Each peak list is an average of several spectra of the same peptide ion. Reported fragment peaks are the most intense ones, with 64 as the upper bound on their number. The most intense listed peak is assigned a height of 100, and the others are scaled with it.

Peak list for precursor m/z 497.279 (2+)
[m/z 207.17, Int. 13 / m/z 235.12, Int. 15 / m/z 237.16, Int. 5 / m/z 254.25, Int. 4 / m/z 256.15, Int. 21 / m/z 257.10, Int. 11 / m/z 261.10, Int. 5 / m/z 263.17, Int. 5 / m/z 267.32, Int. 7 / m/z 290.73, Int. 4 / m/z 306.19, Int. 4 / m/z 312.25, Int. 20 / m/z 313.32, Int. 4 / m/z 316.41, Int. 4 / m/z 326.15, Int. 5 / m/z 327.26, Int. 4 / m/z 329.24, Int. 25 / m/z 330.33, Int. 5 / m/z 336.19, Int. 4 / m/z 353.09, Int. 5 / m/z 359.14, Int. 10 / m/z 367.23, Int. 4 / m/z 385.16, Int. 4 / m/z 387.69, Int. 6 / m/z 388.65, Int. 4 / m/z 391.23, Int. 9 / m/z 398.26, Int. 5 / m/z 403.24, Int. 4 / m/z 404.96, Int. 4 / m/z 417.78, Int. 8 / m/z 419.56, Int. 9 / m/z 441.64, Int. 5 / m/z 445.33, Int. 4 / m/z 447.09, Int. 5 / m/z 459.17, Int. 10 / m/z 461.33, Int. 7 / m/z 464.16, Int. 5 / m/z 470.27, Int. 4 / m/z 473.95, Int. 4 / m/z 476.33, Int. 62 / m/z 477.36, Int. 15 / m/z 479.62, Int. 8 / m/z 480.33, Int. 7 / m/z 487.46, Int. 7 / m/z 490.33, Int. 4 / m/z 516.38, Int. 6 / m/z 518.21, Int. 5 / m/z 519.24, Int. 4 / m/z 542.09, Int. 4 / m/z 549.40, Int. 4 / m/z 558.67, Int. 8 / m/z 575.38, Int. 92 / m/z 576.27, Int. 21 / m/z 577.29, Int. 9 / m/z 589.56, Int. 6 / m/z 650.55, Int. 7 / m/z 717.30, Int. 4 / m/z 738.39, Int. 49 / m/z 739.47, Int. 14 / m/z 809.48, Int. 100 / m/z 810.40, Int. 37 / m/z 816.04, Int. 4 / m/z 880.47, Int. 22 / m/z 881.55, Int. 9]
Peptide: LAAYVFPGR
Conf.: confident, 99%
Alternatives: none
Monoisotopic mass: 992.5444 Da | Share of listed intensity explained: 63% | From protein: Probable zinc protease PqqL (pqqL, P31828) | Protein's organism: Escherichia coli
Ions assigned:
  809.48 y(7)
  575.38 y(5)
  476.33 y(4)
  738.39 y(6)
  810.40 y(7) isotope
  329.24 y(3)
  880.47 y(8)
  256.15 b(3)
  576.27 y(5) isotope
  312.25 y(3)-NH3
  477.36 y(4) isotope
  739.47 y(6) isotope
  391.23 a(4)
  881.55 y(8) isotope
  490.33 a(5)

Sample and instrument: Organism(s): Escherichia coli. Method used for fragmentation: HCD. Fragment masses are of low resolution, good to about 0.5 m/z.